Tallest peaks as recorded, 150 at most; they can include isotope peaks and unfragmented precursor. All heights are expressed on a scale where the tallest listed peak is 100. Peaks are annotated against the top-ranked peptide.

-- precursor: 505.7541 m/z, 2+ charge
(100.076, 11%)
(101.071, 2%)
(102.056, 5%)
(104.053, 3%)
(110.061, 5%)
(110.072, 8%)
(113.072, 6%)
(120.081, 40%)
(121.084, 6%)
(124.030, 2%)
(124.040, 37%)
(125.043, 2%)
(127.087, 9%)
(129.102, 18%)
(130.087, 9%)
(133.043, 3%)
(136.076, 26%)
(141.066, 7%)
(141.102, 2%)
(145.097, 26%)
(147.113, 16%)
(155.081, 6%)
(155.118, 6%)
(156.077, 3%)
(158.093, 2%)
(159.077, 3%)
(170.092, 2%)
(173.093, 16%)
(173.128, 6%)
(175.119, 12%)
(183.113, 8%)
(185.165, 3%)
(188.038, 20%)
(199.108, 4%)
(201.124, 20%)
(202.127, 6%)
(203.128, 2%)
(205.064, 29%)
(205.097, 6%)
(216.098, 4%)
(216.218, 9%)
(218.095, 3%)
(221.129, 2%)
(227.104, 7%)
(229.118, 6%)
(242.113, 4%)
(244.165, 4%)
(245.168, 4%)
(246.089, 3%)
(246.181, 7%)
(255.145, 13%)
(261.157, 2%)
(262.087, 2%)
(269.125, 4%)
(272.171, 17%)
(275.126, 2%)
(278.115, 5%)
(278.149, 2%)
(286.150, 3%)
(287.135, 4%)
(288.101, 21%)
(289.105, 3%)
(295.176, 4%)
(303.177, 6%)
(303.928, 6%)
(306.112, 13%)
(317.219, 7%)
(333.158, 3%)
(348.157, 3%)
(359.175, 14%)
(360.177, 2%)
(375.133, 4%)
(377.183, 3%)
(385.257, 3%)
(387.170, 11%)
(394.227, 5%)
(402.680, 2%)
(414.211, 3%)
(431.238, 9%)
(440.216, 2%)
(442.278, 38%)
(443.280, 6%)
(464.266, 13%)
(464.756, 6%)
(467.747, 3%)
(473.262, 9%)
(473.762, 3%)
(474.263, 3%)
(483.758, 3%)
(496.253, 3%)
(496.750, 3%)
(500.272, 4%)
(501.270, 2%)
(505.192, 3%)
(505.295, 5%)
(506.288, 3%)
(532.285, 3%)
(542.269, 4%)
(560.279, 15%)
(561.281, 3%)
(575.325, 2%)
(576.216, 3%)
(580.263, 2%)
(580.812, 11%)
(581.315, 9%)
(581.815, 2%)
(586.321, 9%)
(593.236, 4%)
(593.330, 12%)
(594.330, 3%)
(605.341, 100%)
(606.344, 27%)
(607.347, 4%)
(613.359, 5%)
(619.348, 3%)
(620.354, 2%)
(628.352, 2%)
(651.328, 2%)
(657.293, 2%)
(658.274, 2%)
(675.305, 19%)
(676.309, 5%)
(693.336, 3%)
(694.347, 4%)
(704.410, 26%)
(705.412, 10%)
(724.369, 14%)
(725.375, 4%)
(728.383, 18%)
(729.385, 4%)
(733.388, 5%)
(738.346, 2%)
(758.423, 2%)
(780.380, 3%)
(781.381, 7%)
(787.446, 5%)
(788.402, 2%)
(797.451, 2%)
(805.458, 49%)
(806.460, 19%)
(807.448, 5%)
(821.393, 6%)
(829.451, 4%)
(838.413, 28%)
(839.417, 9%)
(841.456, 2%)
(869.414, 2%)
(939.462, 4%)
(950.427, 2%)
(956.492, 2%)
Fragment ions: 147.113 y(1) +K, 246.181 y(2) +V, 317.219 y(3) +A, 593.330 y(5) +EF, 724.369 y(6) +M, 838.413 y(7) +N, 939.462 y(8) +T, 173.093 b(2) +AT, 287.135 b(3) +N, 129.102 y(1)-H2O, 130.087 y(1)-NH3, 575.325 y(5)-H2O, 821.393 y(7)-NH3, 155.081 b(2)-H2O, 269.125 b(3)-H2O, 145.097 a(2), 496.750 p-H2O++, 102.056 imm E, 104.053 imm M, 120.081 imm F, 121.084 imm F isotope, 594.330 y(5) isotope, 725.375 y(6) isotope, 839.417 y(7) isotope
Top hit: ATNMEFAVK (0.99)
Modified residues: none | Molecular formula: C44H71N11O14S | Theoretical neutral mass: 1009.4903 Da | Mass error: +3.3 ppm | Explained intensity: 20% | Cleavages seen: 7 of 8 | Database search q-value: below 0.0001 | Protein match: Ribosomal protein S6 kinase alpha-3 (Rps6ka3, P18654) | Residues: 443-451 | Protein's organism: Mus musculus | Neutral mass: 1009.494 Da | Order taken from the database: E5-F6
Further peaks fit a co-eluting peptide: KLEELDLDEQQR (3+), giving 175.119 y(1), 303.177 y(2), 431.238 y(3), 500.272 b(4), 560.279 y(4), 613.359 b(5), 675.305 y(5), 728.383 b(6), 956.492 b(8)

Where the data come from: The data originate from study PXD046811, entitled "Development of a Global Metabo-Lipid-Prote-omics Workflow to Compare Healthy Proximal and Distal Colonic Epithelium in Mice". Biological source: Mus musculus. Sample conditions: genotype: wild type; health: healthy. Proteins were digested with trypsin. The spectra come from Q Exactive HF-X, and fragmentation was by HCD.